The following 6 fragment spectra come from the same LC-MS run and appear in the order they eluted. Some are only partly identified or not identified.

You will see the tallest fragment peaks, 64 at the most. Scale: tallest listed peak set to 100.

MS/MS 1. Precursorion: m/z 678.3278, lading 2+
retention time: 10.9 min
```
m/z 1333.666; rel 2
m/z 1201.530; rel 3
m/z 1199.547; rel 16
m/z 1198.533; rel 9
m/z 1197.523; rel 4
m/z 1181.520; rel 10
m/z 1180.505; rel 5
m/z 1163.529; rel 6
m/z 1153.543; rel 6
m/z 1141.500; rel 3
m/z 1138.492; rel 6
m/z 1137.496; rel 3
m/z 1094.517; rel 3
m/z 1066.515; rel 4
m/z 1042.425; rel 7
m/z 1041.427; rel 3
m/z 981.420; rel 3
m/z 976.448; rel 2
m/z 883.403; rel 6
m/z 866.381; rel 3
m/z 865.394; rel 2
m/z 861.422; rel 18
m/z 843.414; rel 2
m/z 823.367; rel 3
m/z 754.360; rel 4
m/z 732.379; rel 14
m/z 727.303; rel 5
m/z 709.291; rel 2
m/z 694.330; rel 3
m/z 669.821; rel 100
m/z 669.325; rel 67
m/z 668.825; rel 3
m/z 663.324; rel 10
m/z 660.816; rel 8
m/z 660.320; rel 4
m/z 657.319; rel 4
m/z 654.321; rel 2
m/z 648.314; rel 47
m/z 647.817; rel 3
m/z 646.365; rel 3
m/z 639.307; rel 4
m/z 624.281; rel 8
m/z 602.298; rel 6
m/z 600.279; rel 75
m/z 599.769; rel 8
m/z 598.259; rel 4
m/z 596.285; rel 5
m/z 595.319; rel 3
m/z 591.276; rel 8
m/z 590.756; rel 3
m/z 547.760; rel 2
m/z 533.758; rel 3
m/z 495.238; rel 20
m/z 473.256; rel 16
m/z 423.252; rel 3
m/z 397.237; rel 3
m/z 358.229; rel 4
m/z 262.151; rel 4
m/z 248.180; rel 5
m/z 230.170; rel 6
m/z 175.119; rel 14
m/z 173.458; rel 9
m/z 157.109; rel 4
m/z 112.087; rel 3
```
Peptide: [+229.1629]-QDEHGYISR + a sodium ion in place of a proton (+21.982 Da) (site open)
Assignment confidence: good
Also possible: none close
Protein's organism: Homo sapiens
Fragment ions:
112.087 → imm. R-NH3
157.109 → y(1)-H2O
175.119 → y(1)
230.170 → intact tag
262.151 → y(2)
358.229 → b(1)
495.238 → b(2)
547.760 → b(7)^2
591.276 → b(8)^2
595.319 → y(5)
596.285 → a(3)
624.281 → b(3)
669.325 → parent-H2O^2
669.821 → parent-NH3^2
732.379 → y(6)
843.414 → y(7)-H2O
861.422 → y(7)
981.420 → b(6)
1066.515 → a(7)
1094.517 → b(7)
1163.529 → b(8)-H2O

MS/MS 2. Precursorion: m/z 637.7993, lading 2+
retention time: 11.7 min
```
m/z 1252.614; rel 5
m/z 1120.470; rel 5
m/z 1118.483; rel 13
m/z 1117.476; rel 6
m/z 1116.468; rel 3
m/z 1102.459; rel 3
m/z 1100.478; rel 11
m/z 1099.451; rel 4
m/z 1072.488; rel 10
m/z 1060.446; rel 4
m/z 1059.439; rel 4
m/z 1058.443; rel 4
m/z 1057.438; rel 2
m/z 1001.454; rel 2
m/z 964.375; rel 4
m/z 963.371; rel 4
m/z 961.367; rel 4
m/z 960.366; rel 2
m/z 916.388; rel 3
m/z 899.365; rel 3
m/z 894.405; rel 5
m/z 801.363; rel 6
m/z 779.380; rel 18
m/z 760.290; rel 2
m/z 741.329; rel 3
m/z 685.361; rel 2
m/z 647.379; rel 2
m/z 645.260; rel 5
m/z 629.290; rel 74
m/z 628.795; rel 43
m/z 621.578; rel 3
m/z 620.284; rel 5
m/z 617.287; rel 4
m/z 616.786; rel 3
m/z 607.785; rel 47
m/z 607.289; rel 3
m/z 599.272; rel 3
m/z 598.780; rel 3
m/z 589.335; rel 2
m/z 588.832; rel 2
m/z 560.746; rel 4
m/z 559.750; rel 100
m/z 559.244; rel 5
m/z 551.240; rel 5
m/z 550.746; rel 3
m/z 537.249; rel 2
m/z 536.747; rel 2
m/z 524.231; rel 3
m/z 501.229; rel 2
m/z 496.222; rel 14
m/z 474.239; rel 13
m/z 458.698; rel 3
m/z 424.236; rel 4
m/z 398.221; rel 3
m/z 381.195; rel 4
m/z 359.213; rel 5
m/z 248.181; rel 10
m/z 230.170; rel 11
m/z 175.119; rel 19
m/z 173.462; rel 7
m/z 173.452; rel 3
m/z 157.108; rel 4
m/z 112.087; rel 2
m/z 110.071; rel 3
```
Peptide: no reliable match

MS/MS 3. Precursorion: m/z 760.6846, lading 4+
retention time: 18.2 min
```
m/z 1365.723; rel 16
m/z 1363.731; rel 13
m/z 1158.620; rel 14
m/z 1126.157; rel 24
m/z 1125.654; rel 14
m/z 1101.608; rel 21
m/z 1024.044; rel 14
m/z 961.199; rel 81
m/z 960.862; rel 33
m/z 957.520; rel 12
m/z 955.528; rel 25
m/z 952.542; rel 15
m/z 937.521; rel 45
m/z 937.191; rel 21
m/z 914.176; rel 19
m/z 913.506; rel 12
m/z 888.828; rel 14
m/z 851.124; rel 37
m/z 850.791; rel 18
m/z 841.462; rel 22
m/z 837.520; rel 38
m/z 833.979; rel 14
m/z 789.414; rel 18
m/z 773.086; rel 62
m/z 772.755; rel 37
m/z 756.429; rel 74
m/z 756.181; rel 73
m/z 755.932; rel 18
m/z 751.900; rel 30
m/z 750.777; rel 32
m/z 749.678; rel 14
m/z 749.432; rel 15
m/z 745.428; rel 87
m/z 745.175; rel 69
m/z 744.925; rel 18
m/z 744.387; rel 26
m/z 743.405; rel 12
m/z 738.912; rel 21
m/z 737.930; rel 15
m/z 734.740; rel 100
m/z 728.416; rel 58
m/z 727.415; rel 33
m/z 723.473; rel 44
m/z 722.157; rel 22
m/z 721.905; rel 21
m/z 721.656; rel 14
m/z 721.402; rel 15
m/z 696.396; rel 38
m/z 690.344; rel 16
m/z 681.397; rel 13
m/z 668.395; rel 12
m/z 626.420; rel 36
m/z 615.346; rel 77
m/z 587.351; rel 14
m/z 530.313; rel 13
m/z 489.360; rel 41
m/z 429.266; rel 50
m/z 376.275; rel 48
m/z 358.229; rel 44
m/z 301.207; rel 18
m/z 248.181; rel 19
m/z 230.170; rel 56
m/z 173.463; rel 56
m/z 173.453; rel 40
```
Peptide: [+229.1629]-ATQC[+57.0215]VPK[+229.1629]EEIK[+229.1629]DDNPHLK[+229.1629] at M+1
Assignment confidence: firm
Also possible: none close
Modifications: a TMT 6/10/11-plex tag on the N-terminus, carbamidomethylation on C4, a TMT 6/10/11-plex tag on K7, a TMT 6/10/11-plex tag on K11 and a TMT 6/10/11-plex tag on K18
Formula: C122[13C]16H228N30[15N]4O39S
Protein's organism: Homo sapiens
Fragment ions:
230.170 → intact tag
301.207 → b(1)
376.275 → y(1)
489.360 → y(2)
530.313 → b(3)
626.420 → y(3)
690.344 → b(4)
696.396 → b(12)^3
723.473 → y(4)
734.740 → b(13)^3
750.777 → y(13)^3
755.932 → parent-H2O^4
756.181 → parent-NH3^4
756.429 → parent-NH3^4+i
772.755 → b(14)^3
773.086 → b(14)^3+i
789.414 → b(5)
833.979 → y(10)^2
837.520 → y(5)
850.791 → b(16)^3
851.124 → b(16)^3+i
913.506 → y(17)^3
952.542 → y(6)
1101.608 → b(13)^2
1125.654 → y(13)^2
1126.157 → y(13)^2+i
1158.620 → b(14)^2

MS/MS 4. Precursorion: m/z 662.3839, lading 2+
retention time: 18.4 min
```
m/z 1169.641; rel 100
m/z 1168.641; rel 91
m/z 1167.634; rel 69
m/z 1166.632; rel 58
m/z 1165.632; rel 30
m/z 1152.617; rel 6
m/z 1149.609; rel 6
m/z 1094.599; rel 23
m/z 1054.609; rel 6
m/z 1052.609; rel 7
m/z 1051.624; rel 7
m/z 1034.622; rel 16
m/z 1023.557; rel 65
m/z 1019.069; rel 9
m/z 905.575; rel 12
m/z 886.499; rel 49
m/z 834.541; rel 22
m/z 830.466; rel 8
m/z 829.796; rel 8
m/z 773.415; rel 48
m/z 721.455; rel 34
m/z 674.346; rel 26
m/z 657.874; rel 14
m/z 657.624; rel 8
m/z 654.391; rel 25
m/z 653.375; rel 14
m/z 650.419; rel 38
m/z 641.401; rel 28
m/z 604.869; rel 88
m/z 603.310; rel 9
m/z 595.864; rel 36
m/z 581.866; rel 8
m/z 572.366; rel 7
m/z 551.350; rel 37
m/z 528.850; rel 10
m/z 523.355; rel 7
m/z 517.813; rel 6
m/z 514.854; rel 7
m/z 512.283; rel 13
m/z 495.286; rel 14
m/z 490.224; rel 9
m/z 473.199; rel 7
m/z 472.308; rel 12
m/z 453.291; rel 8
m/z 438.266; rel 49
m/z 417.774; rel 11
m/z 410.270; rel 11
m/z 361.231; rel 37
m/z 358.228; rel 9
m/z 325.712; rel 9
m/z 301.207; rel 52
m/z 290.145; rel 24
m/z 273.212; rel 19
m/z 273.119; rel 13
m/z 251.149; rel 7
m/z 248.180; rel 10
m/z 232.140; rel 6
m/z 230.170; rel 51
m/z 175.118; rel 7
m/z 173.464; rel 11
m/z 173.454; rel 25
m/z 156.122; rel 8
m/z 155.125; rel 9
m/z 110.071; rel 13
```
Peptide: [+229.1629]-AHLVALAERD
Assignment confidence: firm
Also possible: none close
Modifications: a TMT 6/10/11-plex tag on the N-terminus
Formula: C55[13C]4H99N16[15N]O17
Mass error: +1.7 ppm
Protein's organism: Homo sapiens
Fragment ions:
110.071 → imm. H
230.170 → intact tag
251.149 → internal-HL
273.119 → y(2)-NH3
273.212 → a(1)
290.145 → y(2)
301.207 → b(1)
361.231 → b(5)^2
410.270 → a(2)
417.774 → b(6)^2
438.266 → b(2)
453.291 → b(7)^2
473.199 → y(4)-NH3
490.224 → y(4)
512.283 → y(9)^2
517.813 → b(8)^2
523.355 → a(3)
551.350 → b(3)
595.864 → b(9)^2
603.310 → y(5)
650.419 → b(4)
653.375 → parent-H2O^2
674.346 → y(6)
721.455 → b(5)
773.415 → y(7)
834.541 → b(6)
886.499 → y(8)
905.575 → b(7)
1023.557 → y(9)
1034.622 → b(8)

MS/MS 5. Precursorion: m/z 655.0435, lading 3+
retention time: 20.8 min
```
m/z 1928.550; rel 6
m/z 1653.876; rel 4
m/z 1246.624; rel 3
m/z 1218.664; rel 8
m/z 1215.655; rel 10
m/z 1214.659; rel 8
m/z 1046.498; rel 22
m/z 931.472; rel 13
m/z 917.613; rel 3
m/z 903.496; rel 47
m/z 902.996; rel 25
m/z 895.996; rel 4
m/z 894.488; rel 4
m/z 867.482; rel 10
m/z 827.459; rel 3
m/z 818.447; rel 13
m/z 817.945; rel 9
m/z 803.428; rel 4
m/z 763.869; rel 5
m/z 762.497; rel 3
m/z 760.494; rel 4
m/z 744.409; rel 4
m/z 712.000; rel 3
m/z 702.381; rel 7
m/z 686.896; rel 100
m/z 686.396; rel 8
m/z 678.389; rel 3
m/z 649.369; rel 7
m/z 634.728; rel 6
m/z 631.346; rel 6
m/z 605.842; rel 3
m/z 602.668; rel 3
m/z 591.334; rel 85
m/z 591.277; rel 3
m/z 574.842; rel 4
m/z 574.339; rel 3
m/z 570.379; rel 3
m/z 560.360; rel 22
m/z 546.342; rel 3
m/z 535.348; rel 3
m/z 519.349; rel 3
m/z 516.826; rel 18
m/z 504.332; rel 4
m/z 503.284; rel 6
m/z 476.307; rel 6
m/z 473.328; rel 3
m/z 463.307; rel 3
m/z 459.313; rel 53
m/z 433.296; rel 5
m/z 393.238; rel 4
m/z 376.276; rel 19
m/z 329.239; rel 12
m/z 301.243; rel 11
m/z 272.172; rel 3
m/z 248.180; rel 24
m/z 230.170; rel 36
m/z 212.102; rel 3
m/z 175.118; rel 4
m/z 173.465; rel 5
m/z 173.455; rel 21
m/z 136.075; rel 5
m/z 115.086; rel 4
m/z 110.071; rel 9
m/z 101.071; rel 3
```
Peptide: [+229.1629]-VFDPQN[+0.9840]DK[+229.1629]PSK[+229.1629]
Assignment confidence: firm
Also possible: none close
Modifications: a TMT 6/10/11-plex tag on the N-terminus, deamidation on N6, a TMT 6/10/11-plex tag on K8 and a TMT 6/10/11-plex tag on K11
Formula: C80[13C]12H146N17[15N]3O26
Mass error: +2.8 ppm
Protein's organism: Homo sapiens
Fragment ions:
101.071 → imm. Q
230.170 → intact tag
272.172 → y(3)-NH3^2
301.243 → a(1)
329.239 → b(1)
376.276 → y(1)
459.313 → y(4)^2
463.307 → y(2)
476.307 → b(2)
516.826 → y(5)^2
560.360 → y(3)
574.339 → y(6)^2
574.842 → y(6)^2+i
591.334 → b(3)
649.369 → parent-NH3^3
686.896 → y(8)^2
702.381 → b(8)^2
744.409 → y(9)^2
817.945 → y(10)^2
818.447 → y(10)^2+i
917.613 → y(4)
931.472 → b(6)
1046.498 → b(7)

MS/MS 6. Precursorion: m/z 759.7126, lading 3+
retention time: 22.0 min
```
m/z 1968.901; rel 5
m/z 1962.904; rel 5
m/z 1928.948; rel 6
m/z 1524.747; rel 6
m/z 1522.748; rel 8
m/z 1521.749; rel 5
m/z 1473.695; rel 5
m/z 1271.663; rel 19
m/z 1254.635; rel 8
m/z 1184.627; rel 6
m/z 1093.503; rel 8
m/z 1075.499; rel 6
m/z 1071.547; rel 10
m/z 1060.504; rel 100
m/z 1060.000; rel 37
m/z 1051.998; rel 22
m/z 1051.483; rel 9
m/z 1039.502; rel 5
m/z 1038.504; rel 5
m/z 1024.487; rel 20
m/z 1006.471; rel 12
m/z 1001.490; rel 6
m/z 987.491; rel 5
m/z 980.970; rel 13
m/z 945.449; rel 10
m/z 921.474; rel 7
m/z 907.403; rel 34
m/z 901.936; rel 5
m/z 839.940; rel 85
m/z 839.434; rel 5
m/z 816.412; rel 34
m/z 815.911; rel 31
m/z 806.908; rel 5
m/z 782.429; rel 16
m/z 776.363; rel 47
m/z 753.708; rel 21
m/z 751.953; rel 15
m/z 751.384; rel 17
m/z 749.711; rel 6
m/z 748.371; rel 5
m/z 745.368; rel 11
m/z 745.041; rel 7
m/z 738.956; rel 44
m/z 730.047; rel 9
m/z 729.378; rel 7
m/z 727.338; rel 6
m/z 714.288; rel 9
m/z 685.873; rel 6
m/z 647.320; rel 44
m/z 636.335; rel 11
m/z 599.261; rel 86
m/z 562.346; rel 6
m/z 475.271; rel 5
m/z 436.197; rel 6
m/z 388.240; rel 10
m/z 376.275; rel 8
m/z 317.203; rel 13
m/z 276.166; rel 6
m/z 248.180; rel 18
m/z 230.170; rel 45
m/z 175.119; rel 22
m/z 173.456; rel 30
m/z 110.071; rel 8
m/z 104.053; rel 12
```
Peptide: [+229.1629]-SASGDEMVSLK[+229.1629]DYC[+57.0215]TR
Assignment confidence: firm
Also possible: none close
Modifications: a TMT 6/10/11-plex tag on the N-terminus, a TMT 6/10/11-plex tag on K11 and carbamidomethylation on C14
Formula: C89[13C]8H159N23[15N]2O33S2
Mass error: -1.0 ppm
Protein's organism: Homo sapiens
Fragment ions:
104.053 → imm. M
175.119 → y(1)
230.170 → intact tag
276.166 → y(2)
317.203 → b(1)
388.240 → b(2)
436.197 → y(3)
475.271 → b(3)
599.261 → y(4)
636.335 → y(8)^2
647.320 → b(5)
685.873 → y(9)^2
714.288 → y(5)
748.371 → a(6)
751.384 → y(10)^2
753.708 → parent-H2O^3
776.363 → b(6)
782.429 → b(11)^2
806.908 → y(11)-H2O^2
815.911 → y(11)^2
816.412 → y(11)^2+i
839.940 → b(12)^2
901.936 → y(13)^2
907.403 → b(7)
921.474 → b(13)^2
945.449 → y(14)^2
980.970 → y(15)^2
1001.490 → b(14)^2
1006.471 → b(8)
1071.547 → y(6)
1075.499 → b(9)-H2O
1093.503 → b(9)
1184.627 → y(7)
1254.635 → y(8)-NH3
1271.663 → y(8)

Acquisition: Sample origin: Homo sapiens. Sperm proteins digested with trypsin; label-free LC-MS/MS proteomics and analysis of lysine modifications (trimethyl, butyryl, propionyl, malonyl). Recorded for this sample: material: sperm from semen; clinical group: normal. Protease: trypsin. The instrument in this experiment was Orbitrap Fusion; ions were fragmented by HCD.